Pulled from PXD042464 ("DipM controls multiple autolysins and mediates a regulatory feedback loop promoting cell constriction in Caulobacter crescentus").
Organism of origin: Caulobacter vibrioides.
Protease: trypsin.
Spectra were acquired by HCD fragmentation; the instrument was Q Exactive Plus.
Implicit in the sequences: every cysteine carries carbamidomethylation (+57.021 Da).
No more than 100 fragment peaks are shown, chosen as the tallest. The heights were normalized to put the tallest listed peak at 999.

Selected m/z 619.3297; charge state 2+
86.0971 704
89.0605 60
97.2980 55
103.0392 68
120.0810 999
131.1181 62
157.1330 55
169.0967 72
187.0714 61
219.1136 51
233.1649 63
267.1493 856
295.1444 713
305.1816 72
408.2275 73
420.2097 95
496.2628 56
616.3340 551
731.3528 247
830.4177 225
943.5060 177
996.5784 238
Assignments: 86.0971 L/I immonium, 120.0810 F immonium, 267.1493 a2, 295.1444 b2, 305.1816 y3, 408.2275 b3, 420.2097 y4, 616.3340 y6, 731.3528 y7, 830.4177 y8, 943.5060 y9
Proposed sequence: FFLVDPVDGTK
Estimated confidence: high
Mods: none | Calculated mass: 1236.6390 Da | Mass error: +4.7 ppm | Explained intensity: 85% | Cleavages seen: 6 of 10 | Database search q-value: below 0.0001 | Protein: 3'(2'),5'-bisphosphate nucleotidase CysQ (cysQ, A0A0H3CCK9) | Neutral mass: 1236.645 Da | Residues whose order the peaks leave open: P6-V7, G9-K11